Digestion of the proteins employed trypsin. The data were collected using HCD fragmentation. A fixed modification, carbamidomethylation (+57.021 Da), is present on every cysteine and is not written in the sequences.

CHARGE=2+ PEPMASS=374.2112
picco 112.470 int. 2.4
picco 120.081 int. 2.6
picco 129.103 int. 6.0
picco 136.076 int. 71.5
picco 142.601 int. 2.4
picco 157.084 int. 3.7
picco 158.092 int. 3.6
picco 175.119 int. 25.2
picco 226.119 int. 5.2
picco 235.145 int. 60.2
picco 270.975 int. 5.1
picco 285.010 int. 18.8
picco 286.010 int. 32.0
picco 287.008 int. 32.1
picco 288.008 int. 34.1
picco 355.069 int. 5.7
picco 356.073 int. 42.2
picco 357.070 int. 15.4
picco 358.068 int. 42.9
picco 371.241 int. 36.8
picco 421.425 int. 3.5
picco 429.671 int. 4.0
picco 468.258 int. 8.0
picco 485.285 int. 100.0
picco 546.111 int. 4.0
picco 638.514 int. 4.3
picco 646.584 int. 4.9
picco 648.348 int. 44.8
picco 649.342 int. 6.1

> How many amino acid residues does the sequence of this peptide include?
It contains 6 residues.

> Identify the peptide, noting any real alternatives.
{"VYNPVR": 0.98}

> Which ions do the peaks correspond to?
{"y1": 175.119, "y3": 371.241, "y4": 485.285, "y5": 648.348, "y1-NH3": 158.092, "y4-NH3": 468.258, "a2": 235.145, "immonium Y": 136.076}

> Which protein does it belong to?
Kelch repeat and BTB domain-containing protein 6 (KBTBD6, Q86V97), residues 536 to 541.